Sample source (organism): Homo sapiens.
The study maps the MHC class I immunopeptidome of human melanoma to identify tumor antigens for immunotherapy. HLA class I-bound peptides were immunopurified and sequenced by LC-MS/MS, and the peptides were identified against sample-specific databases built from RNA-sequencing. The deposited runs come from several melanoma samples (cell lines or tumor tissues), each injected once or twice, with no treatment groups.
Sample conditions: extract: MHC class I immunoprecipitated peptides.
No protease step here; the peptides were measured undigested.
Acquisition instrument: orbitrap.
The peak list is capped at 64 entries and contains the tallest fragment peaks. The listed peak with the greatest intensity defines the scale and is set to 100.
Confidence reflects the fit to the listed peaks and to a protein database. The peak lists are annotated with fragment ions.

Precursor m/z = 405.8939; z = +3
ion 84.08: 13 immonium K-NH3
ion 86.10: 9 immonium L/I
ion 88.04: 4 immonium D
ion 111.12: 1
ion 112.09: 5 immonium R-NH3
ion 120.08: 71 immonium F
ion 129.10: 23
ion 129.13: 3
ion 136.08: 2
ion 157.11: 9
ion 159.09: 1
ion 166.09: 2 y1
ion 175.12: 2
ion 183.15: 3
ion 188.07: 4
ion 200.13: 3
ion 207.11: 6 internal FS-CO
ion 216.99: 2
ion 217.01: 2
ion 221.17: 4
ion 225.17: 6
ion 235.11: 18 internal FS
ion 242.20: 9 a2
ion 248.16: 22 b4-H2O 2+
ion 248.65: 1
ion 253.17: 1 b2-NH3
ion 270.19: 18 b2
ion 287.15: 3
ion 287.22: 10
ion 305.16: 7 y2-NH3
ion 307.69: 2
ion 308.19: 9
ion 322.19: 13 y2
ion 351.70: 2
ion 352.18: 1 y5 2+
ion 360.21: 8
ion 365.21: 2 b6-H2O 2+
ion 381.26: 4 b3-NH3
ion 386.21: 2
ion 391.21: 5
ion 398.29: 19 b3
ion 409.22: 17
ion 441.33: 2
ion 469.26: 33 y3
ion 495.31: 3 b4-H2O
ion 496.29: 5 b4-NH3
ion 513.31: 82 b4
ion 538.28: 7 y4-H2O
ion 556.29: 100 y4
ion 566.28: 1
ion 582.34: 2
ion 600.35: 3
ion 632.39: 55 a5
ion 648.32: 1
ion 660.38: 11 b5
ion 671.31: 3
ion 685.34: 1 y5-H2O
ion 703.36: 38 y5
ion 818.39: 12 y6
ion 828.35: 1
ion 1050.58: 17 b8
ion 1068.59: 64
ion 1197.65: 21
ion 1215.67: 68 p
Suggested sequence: RLKDFSFRF
Probability: 99%
Could also be: none close
Theoretical neutral mass: 1214.6560 Da; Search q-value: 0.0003; Taxon: Homo sapiens; Precursor neutral mass: 1214.660 Da